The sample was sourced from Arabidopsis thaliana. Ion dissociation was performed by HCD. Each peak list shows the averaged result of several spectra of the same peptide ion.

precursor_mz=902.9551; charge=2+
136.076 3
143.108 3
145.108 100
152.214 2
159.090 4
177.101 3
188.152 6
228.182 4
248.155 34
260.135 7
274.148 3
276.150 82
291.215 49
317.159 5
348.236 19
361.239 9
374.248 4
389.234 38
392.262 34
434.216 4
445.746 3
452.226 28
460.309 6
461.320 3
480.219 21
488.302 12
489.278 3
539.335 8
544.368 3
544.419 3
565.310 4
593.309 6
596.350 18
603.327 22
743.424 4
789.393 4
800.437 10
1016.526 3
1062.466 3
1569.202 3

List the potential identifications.
[+144.1021]-MIVDEGSEGFGFTK[+144.1021] (0.99)

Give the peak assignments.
{"y1 +K[+144.1021]": 291.215, "y2 +T": 392.262, "y3 +F": 539.335, "y4 +G": 596.350, "y5 +F": 743.424, "y6 +G": 800.437, "y8 +SE": 1016.526, "b1 +[+144.1021]-M": 276.150, "b2 +I": 389.234, "b3 +V": 488.302, "b4 +D": 603.327, "b6 +EG": 789.393, "y2-H2O": 374.248, "a1": 248.155, "a2": 361.239, "a3": 460.309, "cleaved tag": 145.108, "a3 M+1": 461.320}